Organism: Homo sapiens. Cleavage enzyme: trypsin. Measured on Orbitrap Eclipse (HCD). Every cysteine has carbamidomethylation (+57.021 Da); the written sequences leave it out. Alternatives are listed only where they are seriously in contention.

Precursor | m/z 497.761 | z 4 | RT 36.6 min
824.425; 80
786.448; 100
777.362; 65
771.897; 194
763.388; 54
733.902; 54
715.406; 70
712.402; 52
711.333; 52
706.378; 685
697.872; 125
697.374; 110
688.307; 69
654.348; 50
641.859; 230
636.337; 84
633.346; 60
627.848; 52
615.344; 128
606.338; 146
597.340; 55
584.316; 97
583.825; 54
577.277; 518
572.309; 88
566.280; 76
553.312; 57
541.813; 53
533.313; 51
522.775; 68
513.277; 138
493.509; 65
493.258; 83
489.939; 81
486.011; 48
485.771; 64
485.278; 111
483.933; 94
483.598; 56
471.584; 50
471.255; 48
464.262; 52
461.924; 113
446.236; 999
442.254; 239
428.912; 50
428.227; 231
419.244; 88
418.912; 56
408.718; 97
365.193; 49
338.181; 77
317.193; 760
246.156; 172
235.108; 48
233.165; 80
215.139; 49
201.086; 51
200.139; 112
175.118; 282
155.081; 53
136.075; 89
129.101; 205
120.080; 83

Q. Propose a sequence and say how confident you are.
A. NIREAKEKLEAEMEAAR
Confidence: confident, 99%
Runners-up: none

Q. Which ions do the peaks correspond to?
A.
175.118 → y(1)
200.139 → a(2)
201.086 → internal EA
246.156 → y(2)
317.193 → y(3)
428.227 → y(4)-H2O
446.236 → y(4)
471.255 → b(12)+++
485.278 → b(8)++
493.258 → prec-H2O++++
493.509 → prec-NH3++++
513.277 → b(4)
533.313 → b(9)-NH3++
541.813 → b(9)++
577.277 → y(5)
584.316 → b(5)
597.340 → b(10)-H2O++
606.338 → b(10)++
633.346 → b(11)-NH3++
641.859 → b(11)++
688.307 → y(6)-H2O
697.374 → b(12)-H2O++
697.872 → b(12)-NH3++
706.378 → b(12)++
712.402 → b(6)
763.388 → b(13)-NH3++
771.897 → b(13)++
777.362 → y(7)
824.425 → b(7)-NH3